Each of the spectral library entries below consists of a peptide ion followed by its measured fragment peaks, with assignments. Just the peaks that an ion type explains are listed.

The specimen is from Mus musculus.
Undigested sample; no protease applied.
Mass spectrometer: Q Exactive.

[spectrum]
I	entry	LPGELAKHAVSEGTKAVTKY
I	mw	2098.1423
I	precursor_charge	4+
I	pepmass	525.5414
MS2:
110.071 ... 0.03 Imm-H,
136.075 ... 0.11 Imm-Y,
155.081 ... 0.03 internal PG,
182.081 ... 0.06 y1,
183.149 ... 0.04 a2,
211.143 ... 0.02 b2,
230.150 ... 0.04 internal TK,
284.124 ... 0.03 internal PGE,
310.175 ... 0.02 y2,
397.206 ... 0.02 b4,
411.222 ... 0.02 y3,
468.243 ... 0.02 internal PGELA,
581.328 ... 0.03 b6,
596.338 ... 0.02 internal PGELAK,
618.333 ... 0.03 y12-H2O(2+),
709.425 ... 0.02 b7,
867.495 ... 0.04 y8,
936.491 ... 0.08 y18-NH3(2+),
1050.075 ... 0.05 precursor(2+),
1083.564 ... 0.05 y10,
1182.631 ... 0.04 y11,
1253.668 ... 0.05 y12,
1390.729 ... 0.14 b14,
1518.822 ... 0.02 b15,
1702.948 ... 0.05 y16,
1870.990 ... 0.04 y18-H2O,
1889.006 ... 0.25 y18,
1968.045 ... 0.04 y19-H2O,
1969.036 ... 0.08 y19-NH3,
1986.062 ... 1.00 y19
Confidence: almost certain